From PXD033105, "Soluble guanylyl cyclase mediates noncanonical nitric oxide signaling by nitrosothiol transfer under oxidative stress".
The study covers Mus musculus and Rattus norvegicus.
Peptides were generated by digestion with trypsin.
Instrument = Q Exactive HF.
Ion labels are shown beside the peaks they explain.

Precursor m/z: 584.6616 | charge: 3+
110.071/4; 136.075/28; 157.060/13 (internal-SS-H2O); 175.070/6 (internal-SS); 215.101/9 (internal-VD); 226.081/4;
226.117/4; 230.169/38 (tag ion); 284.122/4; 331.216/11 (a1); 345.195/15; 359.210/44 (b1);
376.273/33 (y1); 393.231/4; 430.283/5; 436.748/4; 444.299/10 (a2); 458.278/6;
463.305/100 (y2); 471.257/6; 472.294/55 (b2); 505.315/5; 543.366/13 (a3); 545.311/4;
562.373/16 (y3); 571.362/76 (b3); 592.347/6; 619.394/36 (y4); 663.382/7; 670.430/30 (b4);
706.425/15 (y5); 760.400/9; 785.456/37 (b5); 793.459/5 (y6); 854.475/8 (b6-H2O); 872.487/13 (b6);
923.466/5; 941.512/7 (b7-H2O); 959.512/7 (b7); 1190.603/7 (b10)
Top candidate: [TMT6plex]-ELVVDSSSSGVSK[TMT6plex] - 99%
Monoisotopic mass: 1750.9718 Da | Explained intensity: 83% | Bonds covered: 12 of 12 | Taxon: Rattus norvegicus | Neutral mass: 1750.963 Da | Residues whose order the peaks leave open: none